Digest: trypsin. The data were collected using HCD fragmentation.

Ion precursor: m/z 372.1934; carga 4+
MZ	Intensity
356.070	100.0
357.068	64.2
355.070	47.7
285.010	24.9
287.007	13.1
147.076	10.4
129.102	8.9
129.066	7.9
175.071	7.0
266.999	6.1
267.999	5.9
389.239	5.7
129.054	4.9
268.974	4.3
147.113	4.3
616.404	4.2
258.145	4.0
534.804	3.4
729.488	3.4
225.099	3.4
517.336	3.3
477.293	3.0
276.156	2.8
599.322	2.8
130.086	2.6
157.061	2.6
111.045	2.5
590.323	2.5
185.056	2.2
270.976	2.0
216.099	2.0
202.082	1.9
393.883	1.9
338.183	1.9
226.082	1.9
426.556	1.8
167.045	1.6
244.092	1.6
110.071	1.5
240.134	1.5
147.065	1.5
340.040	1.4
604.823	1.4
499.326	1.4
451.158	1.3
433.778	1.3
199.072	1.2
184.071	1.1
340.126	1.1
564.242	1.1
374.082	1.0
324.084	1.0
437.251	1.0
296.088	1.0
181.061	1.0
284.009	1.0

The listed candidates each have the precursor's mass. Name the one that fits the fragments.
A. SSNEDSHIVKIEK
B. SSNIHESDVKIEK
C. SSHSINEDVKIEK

A (SSNEDSHIVKIEK).

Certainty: very high
Ions assigned:
y1 +K	147.113
y2 +E	276.156
y3 +I	389.239
y4 +K	517.336
y5 +V	616.404
y6 +I	729.488
y7 2+ +H	433.778
y8 2+ +S	477.293
y9 2+ +D	534.804
y10 2+ +E	599.322
b2 +SS	175.071
y1-H2O	129.102
y1-NH3	130.086
y2-H2O	258.145
y4-H2O	499.326
y10-H2O 2+	590.323
b2-H2O	157.061
a2	147.076
immonium H	110.071